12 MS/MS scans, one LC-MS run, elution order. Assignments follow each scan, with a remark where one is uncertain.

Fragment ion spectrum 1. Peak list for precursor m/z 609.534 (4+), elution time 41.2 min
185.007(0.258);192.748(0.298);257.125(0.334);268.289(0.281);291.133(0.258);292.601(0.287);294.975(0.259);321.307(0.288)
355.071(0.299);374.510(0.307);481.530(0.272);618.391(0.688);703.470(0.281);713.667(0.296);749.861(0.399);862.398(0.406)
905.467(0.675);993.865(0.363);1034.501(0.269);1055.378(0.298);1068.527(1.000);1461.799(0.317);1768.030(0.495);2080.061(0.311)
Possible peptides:
1) QKYEEMQSSAGQYGDDLRTTK, possible, 60%
2) other, possible, 40%
Peak annotations:
mz,ion
257.125,int(AGQ)
618.391,y(5)
749.861,y(14)^2+
905.467,y(8)
1068.527,y(9)

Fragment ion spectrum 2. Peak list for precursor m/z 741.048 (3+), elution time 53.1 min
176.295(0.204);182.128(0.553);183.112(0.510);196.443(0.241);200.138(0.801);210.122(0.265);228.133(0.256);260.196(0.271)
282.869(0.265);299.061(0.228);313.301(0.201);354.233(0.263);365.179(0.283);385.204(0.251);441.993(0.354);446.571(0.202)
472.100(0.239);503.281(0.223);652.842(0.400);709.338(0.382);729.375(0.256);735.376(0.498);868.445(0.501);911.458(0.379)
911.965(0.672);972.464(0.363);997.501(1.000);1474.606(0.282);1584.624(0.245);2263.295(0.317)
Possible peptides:
1) QVATSSETLQTSRSEINELK, probable, 90%
Calculated monoisotopic mass: 2220.1234 Da
Bonds covered: 5 of 19
Peak annotations:
mz,ion
200.138,a(2)
210.122,b(2)-H2O
228.133,b(2)
260.196,y(2)
503.281,y(4)
652.842,y(11)^2+
735.376,parent-NH3^3+
911.458,y(16)^2+
911.965,y(16)^2+ 13C
972.464,b(18)-H2O^2+
997.501,y(18)^2+

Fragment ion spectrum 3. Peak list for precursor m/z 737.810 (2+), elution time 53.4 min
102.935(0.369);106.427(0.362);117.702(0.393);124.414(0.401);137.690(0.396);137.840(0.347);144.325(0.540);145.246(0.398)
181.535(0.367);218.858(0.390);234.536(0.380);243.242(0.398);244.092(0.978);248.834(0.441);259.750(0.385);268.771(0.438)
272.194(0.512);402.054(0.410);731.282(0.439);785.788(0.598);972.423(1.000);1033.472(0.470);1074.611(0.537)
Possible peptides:
1) AGDMQGALC(cam)C(cam)YTK, probable, 90%
Calculated monoisotopic mass: 1473.6051 Da
Bonds covered: 3 of 12
Peak annotations:
mz,ion
244.092,b(3)
731.282,y(5)
972.423,y(8)

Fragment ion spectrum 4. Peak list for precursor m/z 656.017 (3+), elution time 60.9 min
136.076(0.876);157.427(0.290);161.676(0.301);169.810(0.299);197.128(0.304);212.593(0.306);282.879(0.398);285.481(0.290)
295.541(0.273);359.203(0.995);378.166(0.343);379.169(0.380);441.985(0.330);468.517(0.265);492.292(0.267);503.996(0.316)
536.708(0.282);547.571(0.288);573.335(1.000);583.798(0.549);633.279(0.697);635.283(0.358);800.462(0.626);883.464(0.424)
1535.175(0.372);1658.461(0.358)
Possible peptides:
1) VTDLHRESIDNLTIPSR, probable, 90%
Calculated monoisotopic mass: 1965.0280 Da
Bonds covered: 4 of 16
Peak annotations:
mz,ion
359.203,y(3)
573.335,y(5)
583.798,b(10)^2+
800.462,y(7)
883.464,y(15)^2+

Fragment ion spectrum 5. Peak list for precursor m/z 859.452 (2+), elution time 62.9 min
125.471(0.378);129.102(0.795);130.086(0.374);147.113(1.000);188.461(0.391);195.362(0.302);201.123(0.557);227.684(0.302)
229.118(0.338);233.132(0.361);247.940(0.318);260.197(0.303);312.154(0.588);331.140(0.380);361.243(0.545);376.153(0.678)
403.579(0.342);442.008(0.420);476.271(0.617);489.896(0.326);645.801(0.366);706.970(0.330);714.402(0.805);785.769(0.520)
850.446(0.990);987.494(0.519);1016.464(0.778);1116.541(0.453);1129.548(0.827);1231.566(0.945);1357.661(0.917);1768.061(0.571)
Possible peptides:
1) ESVERSQAELIDTIK, probable, 90%
Calculated monoisotopic mass: 1716.8894 Da
Bonds covered: 6 of 14
Peak annotations:
mz,ion
129.102,y(1)-H2O
130.086,y(1)-NH3
147.113,y(1)
260.197,y(2)
361.243,y(3)
476.271,y(4)
850.446,parent-H2O^2+
1016.464,b(9)
1129.548,b(10)
1357.661,b(12)
Apparently also in the isolation window: VEM(ox)IDEGSEPEEVIK [z=2] - b(2) 229.118, b(3) 376.153, y(6) 714.402, y(9) 987.494, y(10) 1116.541, y(11) 1231.566

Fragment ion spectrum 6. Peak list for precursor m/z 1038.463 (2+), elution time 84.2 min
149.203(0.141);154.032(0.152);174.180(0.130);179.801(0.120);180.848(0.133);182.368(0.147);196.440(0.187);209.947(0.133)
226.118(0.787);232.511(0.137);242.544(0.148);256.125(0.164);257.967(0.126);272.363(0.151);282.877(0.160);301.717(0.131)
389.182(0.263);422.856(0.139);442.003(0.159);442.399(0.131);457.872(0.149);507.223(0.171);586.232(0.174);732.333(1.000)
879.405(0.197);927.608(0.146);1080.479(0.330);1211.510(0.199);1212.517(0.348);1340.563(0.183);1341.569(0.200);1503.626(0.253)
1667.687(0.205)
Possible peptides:
1) IAPQYYEMSNFPQC(cam)EAK, probable, 90%
Calculated monoisotopic mass: 2074.9128 Da
Bonds covered: 7 of 16
Peak annotations:
mz,ion
389.182,int(PQY)
507.223,y(4)
586.232,int(PQC(cam)EA)
732.333,y(6)
879.405,y(7)
1080.479,y(9)
1211.510,y(10)
1340.563,y(11)
1341.569,y(11) 13C
1503.626,y(12)

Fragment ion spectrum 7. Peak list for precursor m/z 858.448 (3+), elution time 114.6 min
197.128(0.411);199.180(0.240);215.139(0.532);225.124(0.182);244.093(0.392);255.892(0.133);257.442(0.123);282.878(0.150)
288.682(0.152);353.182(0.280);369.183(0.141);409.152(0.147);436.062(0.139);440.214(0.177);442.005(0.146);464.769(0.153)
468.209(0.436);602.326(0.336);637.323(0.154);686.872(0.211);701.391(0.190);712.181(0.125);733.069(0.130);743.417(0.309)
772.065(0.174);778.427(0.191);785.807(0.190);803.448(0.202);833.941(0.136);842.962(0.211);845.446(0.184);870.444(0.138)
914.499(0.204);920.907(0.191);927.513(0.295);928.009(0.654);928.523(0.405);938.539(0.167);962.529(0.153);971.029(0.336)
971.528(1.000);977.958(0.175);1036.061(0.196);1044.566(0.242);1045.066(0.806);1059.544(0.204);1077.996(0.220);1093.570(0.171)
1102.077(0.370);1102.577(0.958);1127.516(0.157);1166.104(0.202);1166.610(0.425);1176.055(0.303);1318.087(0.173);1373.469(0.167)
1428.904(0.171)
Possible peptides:
1) EIQDFSGLQALRLEGNTVGVEAAR, probable, 90%
Calculated monoisotopic mass: 2572.3245 Da
Bonds covered: 8 of 23
Peak annotations:
mz,ion
215.139,a(2)
225.124,b(2)-H2O
353.182,b(3)-H2O
468.209,b(4)-H2O
602.326,y(6)
701.391,y(7)
778.427,y(15)^2+
833.941,y(16)-NH3^2+
927.513,y(18)^2+
971.029,y(19)^2+
1044.566,y(20)^2+
1093.570,y(21)-NH3^2+
1102.077,y(21)^2+
1102.577,y(21)^2+ 13C
1166.104,y(22)^2+
1166.610,y(22)^2+ 13C

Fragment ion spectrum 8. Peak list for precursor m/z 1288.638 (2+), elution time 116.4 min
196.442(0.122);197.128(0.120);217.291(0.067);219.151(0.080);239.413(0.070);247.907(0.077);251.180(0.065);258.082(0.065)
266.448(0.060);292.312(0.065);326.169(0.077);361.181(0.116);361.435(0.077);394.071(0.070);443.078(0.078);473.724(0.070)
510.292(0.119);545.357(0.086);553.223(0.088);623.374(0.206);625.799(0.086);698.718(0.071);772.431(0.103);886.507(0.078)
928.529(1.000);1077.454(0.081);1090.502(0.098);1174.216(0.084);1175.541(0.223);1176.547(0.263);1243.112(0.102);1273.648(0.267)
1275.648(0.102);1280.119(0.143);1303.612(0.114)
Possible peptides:
1) LLPVEALC(cam)EYDTEDGQILRGER, possible, 60%
2) other, possible, 40%
Peak annotations:
mz,ion
197.128,int(PV)
326.169,int(PVE)
361.181,y(3)
510.292,int(PVEAL)
623.374,b(6)
928.529,y(8)
1175.541,y(20)^2+
1273.648,y(11)
1280.119,parent-NH3^2+
1303.612,b(11)

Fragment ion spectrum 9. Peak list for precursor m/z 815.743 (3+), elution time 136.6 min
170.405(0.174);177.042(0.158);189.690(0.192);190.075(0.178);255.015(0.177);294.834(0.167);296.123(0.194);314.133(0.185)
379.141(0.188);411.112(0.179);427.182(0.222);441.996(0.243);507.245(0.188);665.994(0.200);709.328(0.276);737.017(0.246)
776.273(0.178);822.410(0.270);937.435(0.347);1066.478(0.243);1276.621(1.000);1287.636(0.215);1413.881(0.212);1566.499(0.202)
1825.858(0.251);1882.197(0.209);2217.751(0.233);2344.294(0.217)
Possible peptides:
1) AAAETLSVPSELPIEDLC(cam)SLSSR, possible, 60%
2) other, possible, 40%
Peak annotations:
mz,ion
296.123,int(PSE-H2O)
314.133,int(PSE)
709.328,y(6)
822.410,y(7)
937.435,y(8)
1066.478,y(9)
1276.621,y(11)

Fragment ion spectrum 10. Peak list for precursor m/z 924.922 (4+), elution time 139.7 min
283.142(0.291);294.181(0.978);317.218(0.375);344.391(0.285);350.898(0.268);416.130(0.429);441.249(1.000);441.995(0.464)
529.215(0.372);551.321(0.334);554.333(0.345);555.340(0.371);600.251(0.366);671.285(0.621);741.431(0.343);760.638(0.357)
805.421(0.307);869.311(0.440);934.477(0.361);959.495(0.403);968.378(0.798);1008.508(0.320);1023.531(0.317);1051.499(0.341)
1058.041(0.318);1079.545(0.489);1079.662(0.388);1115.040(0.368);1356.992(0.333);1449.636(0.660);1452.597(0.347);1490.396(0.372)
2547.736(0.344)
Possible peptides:
1) GIQDDFPGVPTHLDAAVEC(cam)PQGEC(cam)M(ox)TDSVLFFK, possible, 60%
2) other, possible, 40%
Peak annotations:
mz,ion
283.142,int(PQG)
294.181,y(2)
441.249,y(3)
554.333,y(4)
1449.636,y(12)

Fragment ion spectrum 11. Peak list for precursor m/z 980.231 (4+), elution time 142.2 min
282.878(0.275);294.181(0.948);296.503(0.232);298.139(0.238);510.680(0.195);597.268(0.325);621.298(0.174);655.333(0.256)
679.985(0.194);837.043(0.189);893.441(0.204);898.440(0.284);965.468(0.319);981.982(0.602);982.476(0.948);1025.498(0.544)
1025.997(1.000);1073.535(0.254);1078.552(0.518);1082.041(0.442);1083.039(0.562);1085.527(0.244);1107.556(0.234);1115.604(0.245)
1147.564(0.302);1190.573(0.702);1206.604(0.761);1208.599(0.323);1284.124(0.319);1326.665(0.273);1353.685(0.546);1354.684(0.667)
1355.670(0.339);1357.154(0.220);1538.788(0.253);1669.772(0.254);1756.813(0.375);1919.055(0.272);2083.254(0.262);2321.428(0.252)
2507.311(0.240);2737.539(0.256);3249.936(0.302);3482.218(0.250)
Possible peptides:
1) LAEADQSHLLQFWSELSPAEQAELTRELQGMDFK, probable, 90%
Calculated monoisotopic mass: 3916.8942 Da
Bonds covered: 9 of 33
Peak annotations:
mz,ion
294.181,y(2)
298.139,int(PAE)
597.268,y(5)
965.468,b(9)
981.982,y(17)^2+
982.476,y(17)^2+ 13C
1025.498,y(18)^2+
1025.997,y(18)^2+ 13C
1073.535,y(19)-NH3^2+
1078.552,b(10)
1082.041,y(19)^2+
1206.604,b(11)
1353.685,b(12)
1354.684,b(12) 13C

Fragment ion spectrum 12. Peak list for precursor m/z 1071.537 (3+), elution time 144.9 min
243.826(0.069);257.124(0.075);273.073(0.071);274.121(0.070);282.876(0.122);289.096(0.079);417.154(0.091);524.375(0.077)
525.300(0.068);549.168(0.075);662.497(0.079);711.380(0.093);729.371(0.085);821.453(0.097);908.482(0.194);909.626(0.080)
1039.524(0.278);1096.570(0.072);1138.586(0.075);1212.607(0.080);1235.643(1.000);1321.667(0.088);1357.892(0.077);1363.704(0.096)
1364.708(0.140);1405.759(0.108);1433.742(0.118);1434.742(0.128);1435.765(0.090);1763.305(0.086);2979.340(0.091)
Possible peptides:
1) ITSC(cam)LDVLDRFLC(cam)QQQPVMSSFVLAER, probable, 90%
Calculated monoisotopic mass: 3211.5828 Da
Bonds covered: 8 of 26
Peak annotations:
mz,ion
257.124,int(QQ)
274.121,int(C(cam)L)
289.096,int(C(cam)Q)
417.154,int(C(cam)QQ)
821.453,y(7)
908.482,y(8)
1039.524,y(9)
1138.586,y(10)
1212.607,y(20)^2+
1235.643,y(11)
1363.704,y(12)
1364.708,y(12) 13C
1433.742,b(12)
1434.742,b(12) 13C

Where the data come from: The sample material stems from Sparus aurata. Recorded for this sample: material: skin mucus; treatment: hypoxia. enzyme=trypsin. Instrument of acquisition: Q Exactive.